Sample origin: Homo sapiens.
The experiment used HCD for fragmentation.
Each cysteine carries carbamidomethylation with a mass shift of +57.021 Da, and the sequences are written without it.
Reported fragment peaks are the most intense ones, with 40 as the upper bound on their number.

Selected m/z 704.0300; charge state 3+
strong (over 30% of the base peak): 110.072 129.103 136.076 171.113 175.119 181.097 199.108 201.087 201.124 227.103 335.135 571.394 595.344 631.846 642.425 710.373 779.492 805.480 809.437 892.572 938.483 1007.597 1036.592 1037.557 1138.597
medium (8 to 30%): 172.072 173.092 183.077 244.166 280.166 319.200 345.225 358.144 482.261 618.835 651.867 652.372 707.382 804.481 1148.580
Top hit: EAVNTYEGTHDIHALILGR at M+1, highly likely, 90%
Modified residues: none; Calculated mass: 2108.0651 Da; Cleavages seen: 9 of 18; Source protein: Glutaryl-CoA dehydrogenase, mitochondrial (GCDH, Q92947); Taxon: Homo sapiens; Measured neutral mass: 2109.068 Da (M+1 peak)
Assignments: 110.072 imm H, 136.076 imm Y, 173.092 a2, 175.119 y1, 183.077 b2-H2O, 201.087 b2, 345.225 y3, 571.394 y5, 642.425 y6, 651.867 y12 2+, 652.372 y12 2+ M+1, 707.382 y13-H2O 2+, 779.492 y7, 892.572 y8, 1007.597 y9